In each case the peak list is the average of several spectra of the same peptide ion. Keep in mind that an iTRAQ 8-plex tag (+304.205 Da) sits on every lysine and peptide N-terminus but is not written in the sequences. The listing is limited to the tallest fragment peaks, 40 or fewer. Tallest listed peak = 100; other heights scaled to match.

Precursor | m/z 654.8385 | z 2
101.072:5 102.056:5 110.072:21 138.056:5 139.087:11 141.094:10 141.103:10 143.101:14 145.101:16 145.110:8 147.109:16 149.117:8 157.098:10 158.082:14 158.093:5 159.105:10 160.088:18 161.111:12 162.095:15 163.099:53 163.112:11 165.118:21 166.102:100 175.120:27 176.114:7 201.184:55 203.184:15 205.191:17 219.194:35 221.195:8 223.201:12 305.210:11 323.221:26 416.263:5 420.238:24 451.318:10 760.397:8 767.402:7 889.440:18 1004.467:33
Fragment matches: 175.120 y1+ +R; 416.263 y3+ +QL; 760.397 y7+; 889.440 y8+ +E; 420.238 b1+ +N[Deamidated]; 158.093 y1-NH3+; 101.072 immonium Q; 102.056 immonium E; 305.210 whole tag
Interpretation: N[Deamidated]ESAGEQLR 99%
Modifications: deamidation on N1
Chemical formula: C46[13C]7H89N16[15N]O21
Calculated monoisotopic mass: 1307.6624 Da
Matched intensity: 15%
Bonds covered: 4 of 8
Organism: Escherichia coli
Residues whose order the peaks leave open: S3-E6, Q7-L8

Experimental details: The sample analysed here came from Escherichia coli. Fragmentation method: HCD.